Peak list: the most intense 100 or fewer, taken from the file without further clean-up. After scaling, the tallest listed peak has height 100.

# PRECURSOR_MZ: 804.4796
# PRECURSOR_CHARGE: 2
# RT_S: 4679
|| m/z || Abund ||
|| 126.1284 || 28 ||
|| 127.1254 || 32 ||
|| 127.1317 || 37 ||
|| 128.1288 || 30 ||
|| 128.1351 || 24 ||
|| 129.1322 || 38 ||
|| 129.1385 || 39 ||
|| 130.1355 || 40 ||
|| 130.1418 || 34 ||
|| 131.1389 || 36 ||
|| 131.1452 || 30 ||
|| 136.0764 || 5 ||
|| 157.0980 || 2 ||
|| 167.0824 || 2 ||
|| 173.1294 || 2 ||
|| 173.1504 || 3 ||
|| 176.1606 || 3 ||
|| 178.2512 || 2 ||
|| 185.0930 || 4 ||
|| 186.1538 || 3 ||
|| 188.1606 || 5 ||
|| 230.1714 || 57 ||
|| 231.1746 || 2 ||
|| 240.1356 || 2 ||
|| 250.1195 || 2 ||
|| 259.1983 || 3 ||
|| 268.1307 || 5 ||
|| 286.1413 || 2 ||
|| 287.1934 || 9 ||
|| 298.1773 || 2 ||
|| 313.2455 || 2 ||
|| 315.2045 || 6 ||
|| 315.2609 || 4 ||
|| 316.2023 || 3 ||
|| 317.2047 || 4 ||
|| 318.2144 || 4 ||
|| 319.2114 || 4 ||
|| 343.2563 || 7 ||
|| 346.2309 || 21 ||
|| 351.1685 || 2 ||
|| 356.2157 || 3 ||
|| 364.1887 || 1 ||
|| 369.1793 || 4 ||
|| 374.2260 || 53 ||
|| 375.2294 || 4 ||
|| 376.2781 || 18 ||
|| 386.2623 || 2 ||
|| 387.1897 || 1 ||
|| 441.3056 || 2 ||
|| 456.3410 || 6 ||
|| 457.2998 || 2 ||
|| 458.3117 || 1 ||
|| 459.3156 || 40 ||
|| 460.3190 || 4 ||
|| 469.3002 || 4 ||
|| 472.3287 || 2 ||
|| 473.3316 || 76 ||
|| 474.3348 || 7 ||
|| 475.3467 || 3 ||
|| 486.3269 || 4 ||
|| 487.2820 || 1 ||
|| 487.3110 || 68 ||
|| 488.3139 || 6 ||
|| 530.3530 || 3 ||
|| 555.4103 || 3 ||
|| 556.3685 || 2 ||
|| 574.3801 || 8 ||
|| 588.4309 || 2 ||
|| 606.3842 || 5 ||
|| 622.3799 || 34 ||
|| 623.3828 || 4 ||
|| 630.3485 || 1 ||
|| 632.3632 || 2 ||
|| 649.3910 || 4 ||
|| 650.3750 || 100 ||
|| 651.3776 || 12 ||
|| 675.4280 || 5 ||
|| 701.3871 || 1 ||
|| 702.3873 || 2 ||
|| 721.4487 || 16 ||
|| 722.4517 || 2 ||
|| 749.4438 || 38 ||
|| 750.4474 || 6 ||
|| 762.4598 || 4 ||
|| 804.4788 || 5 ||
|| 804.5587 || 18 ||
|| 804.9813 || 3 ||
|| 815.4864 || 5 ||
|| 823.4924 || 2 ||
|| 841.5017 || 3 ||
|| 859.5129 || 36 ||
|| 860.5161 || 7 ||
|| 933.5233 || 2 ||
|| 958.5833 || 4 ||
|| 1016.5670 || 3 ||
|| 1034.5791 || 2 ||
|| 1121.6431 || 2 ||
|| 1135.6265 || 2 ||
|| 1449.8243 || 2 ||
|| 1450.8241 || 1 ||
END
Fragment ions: y(1) 376.2781; y(2) 473.3316; y(3) 574.3801; y(4) 675.4280; y(5) 762.4598; y(6) 859.5129; y(7) 958.5833; y(8) 1121.6431; b(1) 287.1934; b(2) 374.2260; b(3) 487.3110; b(4) 650.3750; b(5) 749.4438; b(7) 933.5233; b(8) 1034.5791; b(9) 1135.6265; y(3)-18 556.3685; y(6)-18 841.5017; b(2)-18 356.2157; b(3)-18 469.3002; b(4)-18 632.3632; b(8)-18 1016.5670; a(1) 259.1983; a(2) 346.2309; a(3) 459.3156; a(4) 622.3799; a(5) 721.4487; precursor(2+) 804.4788; internal PS-28 157.0980; internal PS-18 167.0824; internal PS 185.0930; internal PST-18 268.1307; internal PST 286.1413; internal SIY 364.1887; internal PSTT 387.1897; imm Y 136.0764; tag ion 230.1714; reporter ion 126.1284; reporter ion 127.1254; reporter ion 127.1317; reporter ion 128.1288; reporter ion 128.1351; reporter ion 129.1322; reporter ion 129.1385; reporter ion 130.1355; reporter ion 130.1418; reporter ion 131.1389; reporter ion 131.1452; tag ion iso1 231.1746; b(2) iso1 375.2294; a(3) iso1 460.3190; y(2) iso1 474.3348; b(3) iso1 488.3139; a(4) iso1 623.3828; b(4) iso1 651.3776; a(5) iso1 722.4517; b(5) iso1 750.4474; precursor(2+) iso1 804.9813; y(6) iso1 860.5161
What it could be:
1. [TMT6plex]-GSIYVPSTTPK[TMT6plex]	0.99
Mods: a TMT 6/10/11-plex tag on the N-terminus and a TMT 6/10/11-plex tag on K11 | Mass error: +6.9 ppm | Share of listed intensity explained: 89%

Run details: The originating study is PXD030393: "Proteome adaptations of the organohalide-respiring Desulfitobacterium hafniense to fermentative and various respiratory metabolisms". Organism of origin: Desulfitobacterium hafniense DCB-2. Cleavage enzyme: trypsin. Instrument: Orbitrap Fusion Lumos (fragmentation by HCD).